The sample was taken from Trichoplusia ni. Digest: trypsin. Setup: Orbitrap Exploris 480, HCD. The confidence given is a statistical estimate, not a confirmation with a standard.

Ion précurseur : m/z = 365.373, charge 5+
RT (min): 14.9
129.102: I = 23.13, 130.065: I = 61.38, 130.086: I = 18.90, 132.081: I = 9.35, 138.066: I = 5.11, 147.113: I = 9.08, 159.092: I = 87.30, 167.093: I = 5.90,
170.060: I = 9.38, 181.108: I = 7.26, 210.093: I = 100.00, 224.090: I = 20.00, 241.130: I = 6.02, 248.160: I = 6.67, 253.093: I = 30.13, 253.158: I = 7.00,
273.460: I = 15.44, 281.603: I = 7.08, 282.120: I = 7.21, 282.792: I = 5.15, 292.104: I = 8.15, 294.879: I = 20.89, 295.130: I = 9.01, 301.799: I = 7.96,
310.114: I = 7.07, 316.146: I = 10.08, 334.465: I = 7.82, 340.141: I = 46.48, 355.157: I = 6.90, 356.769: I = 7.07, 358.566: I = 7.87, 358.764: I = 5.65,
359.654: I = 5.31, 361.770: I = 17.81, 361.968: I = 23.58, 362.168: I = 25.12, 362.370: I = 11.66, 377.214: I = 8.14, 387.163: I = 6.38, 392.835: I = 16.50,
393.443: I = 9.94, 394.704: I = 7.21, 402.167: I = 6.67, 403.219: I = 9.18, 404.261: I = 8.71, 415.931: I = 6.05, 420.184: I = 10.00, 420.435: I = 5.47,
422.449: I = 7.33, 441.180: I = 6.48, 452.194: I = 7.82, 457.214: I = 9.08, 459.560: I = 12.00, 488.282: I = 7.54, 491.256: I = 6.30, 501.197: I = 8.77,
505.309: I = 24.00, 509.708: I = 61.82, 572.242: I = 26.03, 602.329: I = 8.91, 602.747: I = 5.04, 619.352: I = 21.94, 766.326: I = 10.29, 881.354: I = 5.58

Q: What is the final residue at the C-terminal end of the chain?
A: It is lysine (K).

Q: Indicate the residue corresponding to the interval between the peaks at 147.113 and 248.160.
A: Taking the difference yields 101.047, in agreement with threonine (T), residue mass 101.048.

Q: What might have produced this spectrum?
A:
1. HDGHDRQGDWNTRTK, 99%

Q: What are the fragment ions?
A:
- 147.113: y1
- 248.160: y2
- 404.261: y3
- 505.309: y4
- 253.158: y4(2+)
- 619.352: y5
- 403.219: y6(2+)
- 459.560: y11(3+)
- 253.093: b2
- 310.114: b3
- 224.090: b4(2+)
- 281.603: b5(2+)
- 359.654: b6(2+)
- 282.792: b7(3+)
- 452.194: b8(2+)
- 301.799: b8(3+)
- 509.708: b9(2+)
- 340.141: b9(3+)
- 602.747: b10(2+)
- 402.167: b10(3+)
- 129.102: y1-H2O
- 130.086: y1-NH3
- 488.282: y4-NH3
- 602.329: y5-NH3
- 394.704: y6-NH3(2+)
- 292.104: b3-H2O
- 501.197: b9-NH3(2+)
- 282.120: a3
- 361.770: prec-H2O(5+)
- 361.968: prec-NH3(5+)
- 457.214: internal DRQG
- 159.092: imm. W
- 362.168: prec-NH3(5+)+i
- 362.370: prec-NH3(5+)+2i

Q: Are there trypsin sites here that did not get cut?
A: Yes; the enzyme missed 2, after R6 and R13.